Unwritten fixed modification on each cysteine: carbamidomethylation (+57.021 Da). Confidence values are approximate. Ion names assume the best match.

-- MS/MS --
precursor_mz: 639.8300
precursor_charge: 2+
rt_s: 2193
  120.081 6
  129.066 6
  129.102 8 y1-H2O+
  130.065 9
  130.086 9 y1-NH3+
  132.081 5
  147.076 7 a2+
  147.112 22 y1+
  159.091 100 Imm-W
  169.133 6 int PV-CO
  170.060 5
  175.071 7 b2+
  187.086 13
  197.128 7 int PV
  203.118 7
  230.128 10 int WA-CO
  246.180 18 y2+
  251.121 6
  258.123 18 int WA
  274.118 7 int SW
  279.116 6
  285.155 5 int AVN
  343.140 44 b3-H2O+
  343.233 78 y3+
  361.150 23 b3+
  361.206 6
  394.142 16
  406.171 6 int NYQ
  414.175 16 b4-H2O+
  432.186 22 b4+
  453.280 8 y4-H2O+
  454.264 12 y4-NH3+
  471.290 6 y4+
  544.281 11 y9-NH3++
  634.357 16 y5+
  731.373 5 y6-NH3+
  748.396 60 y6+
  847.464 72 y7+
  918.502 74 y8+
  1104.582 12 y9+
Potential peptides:
#1 SSWAVNYQPVK | 90%
Mods: none; Molecular formula: C59H87N15O17; Theoretical neutral mass: 1277.6404 Da; Mass error: +3.9 ppm; Matched intensity: 89%; Backbone bonds with an ion: 9 of 10; Source protein: Neuroligin-3 (NLGN3, Q9NZ94); Taxon: Homo sapiens; Measured neutral mass: 1277.645 Da; Residues whose order the peaks leave open: none

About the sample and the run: Organism of origin: Homo sapiens. Spectra were acquired by HCD fragmentation.